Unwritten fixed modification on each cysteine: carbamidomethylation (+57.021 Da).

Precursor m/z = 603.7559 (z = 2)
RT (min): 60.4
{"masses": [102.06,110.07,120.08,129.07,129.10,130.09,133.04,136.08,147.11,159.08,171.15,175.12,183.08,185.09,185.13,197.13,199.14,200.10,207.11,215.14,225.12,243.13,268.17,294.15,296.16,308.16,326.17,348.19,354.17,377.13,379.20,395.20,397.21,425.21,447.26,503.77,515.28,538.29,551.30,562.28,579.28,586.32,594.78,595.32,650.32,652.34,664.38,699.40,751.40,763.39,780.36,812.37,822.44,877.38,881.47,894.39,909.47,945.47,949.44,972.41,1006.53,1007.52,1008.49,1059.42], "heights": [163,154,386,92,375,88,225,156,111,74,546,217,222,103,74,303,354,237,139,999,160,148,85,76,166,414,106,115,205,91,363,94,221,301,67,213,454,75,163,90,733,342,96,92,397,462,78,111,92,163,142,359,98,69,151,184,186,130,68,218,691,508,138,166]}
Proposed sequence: FSCCGGISYR
ID confidence: 99%
Calculated monoisotopic mass: 1205.4958 Da
Precursor mass error: +1.2 ppm
Share of listed intensity explained: 20%
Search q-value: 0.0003
Organism: Mus musculus
Residues whose order the peaks leave open: S8-Y9
Assigned peaks: [(652.34, "y6"), (120.08, "Imm-F"), (812.37, "y7"), (425.21, "y3"), (133.04, "Imm-C(cam)"), (972.41, "y8"), (175.12, "y1"), (1059.42, "y9"), (136.08, "Imm-Y"), (207.11, "a2"), (595.32, "y5"), (377.13, "b3-H2O"), (538.29, "y4")]

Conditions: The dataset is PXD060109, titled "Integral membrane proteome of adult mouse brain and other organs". Taxonomy: Mus musculus. Experimental condition: genotype: wild type; material: spleen; extract: integral membrane fraction (carbonate-extracted); time: adult. Cleaved with trypsin.